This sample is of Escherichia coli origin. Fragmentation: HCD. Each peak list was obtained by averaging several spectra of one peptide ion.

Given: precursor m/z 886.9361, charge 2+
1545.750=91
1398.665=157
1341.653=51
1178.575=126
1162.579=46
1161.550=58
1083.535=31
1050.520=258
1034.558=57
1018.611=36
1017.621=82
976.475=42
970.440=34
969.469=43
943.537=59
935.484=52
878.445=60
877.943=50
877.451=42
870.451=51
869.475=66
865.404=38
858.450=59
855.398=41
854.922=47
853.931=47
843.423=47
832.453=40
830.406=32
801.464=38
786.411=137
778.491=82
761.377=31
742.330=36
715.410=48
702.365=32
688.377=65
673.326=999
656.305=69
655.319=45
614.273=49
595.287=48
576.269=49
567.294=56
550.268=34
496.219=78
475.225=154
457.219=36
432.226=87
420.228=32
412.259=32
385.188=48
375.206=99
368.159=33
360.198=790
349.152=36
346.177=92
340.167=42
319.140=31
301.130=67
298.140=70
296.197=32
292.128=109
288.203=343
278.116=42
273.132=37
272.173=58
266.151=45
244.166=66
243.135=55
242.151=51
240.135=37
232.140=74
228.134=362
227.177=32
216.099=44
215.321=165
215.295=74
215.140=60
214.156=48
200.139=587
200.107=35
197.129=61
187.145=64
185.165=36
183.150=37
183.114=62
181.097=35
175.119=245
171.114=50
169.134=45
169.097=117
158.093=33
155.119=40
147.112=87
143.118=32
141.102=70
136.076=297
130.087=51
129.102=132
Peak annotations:
175.12 y1
232.14 y2
360.20 y4
1050.52 y10
1341.65 y13
1398.67 y14
1545.75 y15
830.41 y17(2+)
171.11 b2
228.13 b3
375.21 b4
432.23 b5
158.09 y1-17
143.12 a2
200.14 a3
877.94 prec-18(2+)
292.13 int. FGS
319.14 int. GGFG
349.15 int. GFGS
878.45 prec-18(2+) isotope
Peptide: LGGFGFGSRAFMGQGAGR
Conf.: confident
Formula: C78H117N25O21S